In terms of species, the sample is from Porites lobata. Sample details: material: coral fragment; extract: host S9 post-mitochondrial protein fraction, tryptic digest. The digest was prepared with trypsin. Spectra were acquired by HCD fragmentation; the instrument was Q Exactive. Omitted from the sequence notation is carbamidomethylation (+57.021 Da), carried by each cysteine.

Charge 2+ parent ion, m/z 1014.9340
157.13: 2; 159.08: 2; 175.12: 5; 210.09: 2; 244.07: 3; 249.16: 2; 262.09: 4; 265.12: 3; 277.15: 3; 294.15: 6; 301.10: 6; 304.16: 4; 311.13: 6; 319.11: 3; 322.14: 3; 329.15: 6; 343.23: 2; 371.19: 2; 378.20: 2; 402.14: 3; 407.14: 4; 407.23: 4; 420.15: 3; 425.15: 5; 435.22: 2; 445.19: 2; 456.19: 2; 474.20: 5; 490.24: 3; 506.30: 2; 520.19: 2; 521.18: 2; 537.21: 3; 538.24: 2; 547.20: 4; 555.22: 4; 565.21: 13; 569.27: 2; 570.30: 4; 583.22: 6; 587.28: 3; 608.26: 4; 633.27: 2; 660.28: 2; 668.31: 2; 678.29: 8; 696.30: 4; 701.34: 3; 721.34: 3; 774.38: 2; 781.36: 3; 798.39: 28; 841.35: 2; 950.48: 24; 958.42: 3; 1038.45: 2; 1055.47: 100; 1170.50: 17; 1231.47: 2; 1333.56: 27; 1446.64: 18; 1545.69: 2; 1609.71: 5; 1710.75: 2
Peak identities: b2 = 159.08 | y1 = 175.12 | internal-TC-H2O = 244.07 | internal-YI-CO = 249.16 | internal-TC = 262.09 | internal-TY = 265.12 | internal-YI = 277.15 | b3-H2O = 301.10 | y2 = 304.16 | b3 = 319.11 | internal-TYI = 378.20 | b4-H2O = 402.14 | internal-CTY-H2O = 407.14 | b4 = 420.15 | internal-CTY = 425.15 | y3 = 490.24 | internal-CTYI = 538.24 | a5 = 555.22 | b5-H2O = 565.21 | b5 = 583.22 | a6 = 668.31 | b6-H2O = 678.29 | b6 = 696.30 | y5 = 701.34 | y6-NH3 = 781.36 | y6 = 798.39 | b7-H2O = 841.35 | y7 = 958.42 | y8-NH3 = 1038.45 | y8 = 1055.47 | y9 = 1170.50 | b10 = 1231.47 | y10 = 1333.56 | y11 = 1446.64 | y12 = 1609.71 | y13 = 1710.75
Assignment: GTCTYIYDPCPPNWER
Chance of being right: 0.99
Other contenders: none found
Molecular formula: C89H125N23O28S2; Theoretical neutral mass: 2027.8506 Da; Precursor mass error: +1.4 ppm; Matched intensity: 75%; Bond coverage: 13 of 15; Protein: Uncharacterized protein (PLOB_00001912, A0ABN8Q3T8); Precursor neutral mass: 2027.853 Da; Order not shown by the fragments: G1-T2, P12-N13